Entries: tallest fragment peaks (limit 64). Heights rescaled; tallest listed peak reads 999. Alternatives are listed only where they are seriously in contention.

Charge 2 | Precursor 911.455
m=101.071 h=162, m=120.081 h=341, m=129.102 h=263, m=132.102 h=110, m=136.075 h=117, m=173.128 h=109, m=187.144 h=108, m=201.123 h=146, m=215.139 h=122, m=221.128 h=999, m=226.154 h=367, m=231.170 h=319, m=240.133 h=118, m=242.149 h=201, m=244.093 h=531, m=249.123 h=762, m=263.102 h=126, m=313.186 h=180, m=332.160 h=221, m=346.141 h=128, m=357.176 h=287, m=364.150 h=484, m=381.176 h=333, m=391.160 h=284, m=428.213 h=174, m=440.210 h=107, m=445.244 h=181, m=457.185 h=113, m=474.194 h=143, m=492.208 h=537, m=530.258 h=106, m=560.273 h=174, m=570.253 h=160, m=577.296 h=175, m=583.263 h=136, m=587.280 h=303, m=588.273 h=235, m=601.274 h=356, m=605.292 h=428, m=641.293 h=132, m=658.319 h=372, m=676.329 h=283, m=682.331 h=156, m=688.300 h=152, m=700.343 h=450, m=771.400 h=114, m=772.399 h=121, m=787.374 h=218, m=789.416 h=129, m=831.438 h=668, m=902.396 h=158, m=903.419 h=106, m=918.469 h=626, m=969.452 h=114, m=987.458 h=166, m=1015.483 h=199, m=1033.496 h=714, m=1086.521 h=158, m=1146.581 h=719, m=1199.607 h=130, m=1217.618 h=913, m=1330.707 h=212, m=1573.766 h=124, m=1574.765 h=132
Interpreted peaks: 132.102 -> y1 +L | 231.170 -> y2 +V | 831.438 -> y8 | 918.469 -> y9 +S | 1033.496 -> y10 +D | 1146.581 -> y11 +L | 1217.618 -> y12 +A | 1330.707 -> y13 +L | 249.123 -> b2 +TF | 364.150 -> b3 +D | 492.208 -> b4 +Q | 605.292 -> b5 +L | 676.329 -> b6 +A | 789.416 -> b7 +L | 1015.483 -> y10-H2O | 346.141 -> b3-H2O | 474.194 -> b4-H2O | 587.280 -> b5-H2O | 658.319 -> b6-H2O | 771.400 -> b7-H2O | 787.374 -> b15-H2O^2 | 221.128 -> a2 | 577.296 -> a5 | 173.128 -> int. TV-CO | 201.123 -> int. TV | 226.154 -> int. PK | 242.149 -> int. QL | 244.093 -> int. DQ | 263.102 -> int. FD | 313.186 -> int. QLA | 357.176 -> int. DQL | 391.160 -> int. FDQ | 428.213 -> int. DQLA | 601.274 -> int. PKGC[Carbamidomethyl]GT | 101.071 -> imm(Q) | 120.081 -> imm(F)
Match: TFDQLALDSPKGC[Carbamidomethyl]GTVL, very strong, 99%
Calculated mass: 1820.8979 Da; Matched intensity: 74%; Cleavages seen: 10 of 16; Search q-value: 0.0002; From protein: Large ribosomal subunit protein eL18 (RPL18, Q07020); Protein's organism: Homo sapiens; Measured neutral mass: 1820.895 Da; Order taken from the database: T1-F2, P10-T15

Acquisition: The specimen is from Homo sapiens. Recorded for this sample: material: prefrontal cortex, sarkosyl-insoluble filament extract; clinical group: FTLD-TDP type C; extract: sarkosyl-insoluble, chymotrypsin digest; fraction: 4. For digestion, chymotrypsin was used. Setup: Q Exactive Plus, HCD.